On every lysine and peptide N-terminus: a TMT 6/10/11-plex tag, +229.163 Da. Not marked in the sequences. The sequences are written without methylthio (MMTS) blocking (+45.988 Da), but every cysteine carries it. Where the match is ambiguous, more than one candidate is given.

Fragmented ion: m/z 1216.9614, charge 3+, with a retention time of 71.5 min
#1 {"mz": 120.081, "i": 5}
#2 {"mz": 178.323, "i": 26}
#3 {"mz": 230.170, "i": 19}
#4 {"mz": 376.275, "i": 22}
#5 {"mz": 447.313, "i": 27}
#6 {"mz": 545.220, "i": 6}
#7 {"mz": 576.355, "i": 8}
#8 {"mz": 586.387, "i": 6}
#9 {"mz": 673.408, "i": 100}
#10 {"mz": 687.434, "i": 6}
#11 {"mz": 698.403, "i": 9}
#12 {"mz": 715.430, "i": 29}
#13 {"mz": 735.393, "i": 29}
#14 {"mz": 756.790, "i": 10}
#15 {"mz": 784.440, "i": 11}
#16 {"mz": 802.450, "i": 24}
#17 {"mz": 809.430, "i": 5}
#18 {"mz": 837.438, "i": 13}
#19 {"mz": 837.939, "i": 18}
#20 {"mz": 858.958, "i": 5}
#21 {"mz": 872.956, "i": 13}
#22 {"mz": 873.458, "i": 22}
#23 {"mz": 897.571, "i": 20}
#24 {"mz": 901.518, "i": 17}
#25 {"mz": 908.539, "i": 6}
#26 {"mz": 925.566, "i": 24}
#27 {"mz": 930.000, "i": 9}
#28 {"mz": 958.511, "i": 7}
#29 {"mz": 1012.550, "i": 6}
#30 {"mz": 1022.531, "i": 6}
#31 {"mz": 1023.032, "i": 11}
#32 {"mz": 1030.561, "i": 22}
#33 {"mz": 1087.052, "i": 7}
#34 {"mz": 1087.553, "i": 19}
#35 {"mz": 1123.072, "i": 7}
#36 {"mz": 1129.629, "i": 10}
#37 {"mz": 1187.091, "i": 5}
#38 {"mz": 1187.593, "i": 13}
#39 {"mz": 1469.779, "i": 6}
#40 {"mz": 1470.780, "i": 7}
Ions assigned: F immonium (120.081), intact tag (230.170), y1 (376.275), y2 (447.313), int(PSSGTD) (545.220), y3 (576.355), b3 (586.387), y4 (673.408), a4 (687.434), b4-17 (698.403), b4 (715.430), b12(2+) (735.393), y5-18 (784.440), y5 (802.450), b14(2+) (837.438), b14(2+)+i (837.939), b15(2+) (872.956), b15(2+)+i (873.458), a6 (897.571), y6 (901.518), b6-17 (908.539), b6 (925.566), y7-18 (1012.550), b18(2+) (1022.531), b18(2+)+i (1023.032), y7 (1030.561), b19(2+) (1087.052), y8 (1129.629), b21(2+) (1187.091), b21(2+)+i (1187.593), b12 (1469.779), b12+i (1470.780)
Proposed peptide: RSLEPLPSSGTDFGALGEEAEFVEVEPEAK - 0.99
Modified residues: only the fixed ones
Theoretical neutral mass: 3647.8612 Da
Intensity explained: 86%
Cleavages seen: 17 of 29
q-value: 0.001
Protein: Sorting and assembly machinery component 50 homolog (Samm50, Q8BGH2)
Location: 7-36
Organism: Mus musculus
Specificity: one end was not made by the enzyme
Order taken from the database: R1-L3, P5-L6, P7-D12, F13-G14, L16-E18, A20-E21

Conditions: The sample material stems from Mus musculus. Sample details: strain: C57BL/6J; material: quadriceps muscle; extract: TiO2 phosphopeptide enrichment (acetyl-lysine flow-through); sex: male; mixed groups: young, aged, aged + Corylin, pooled reference. Proteins were digested with trypsin. Instrument | Orbitrap Fusion Lumos.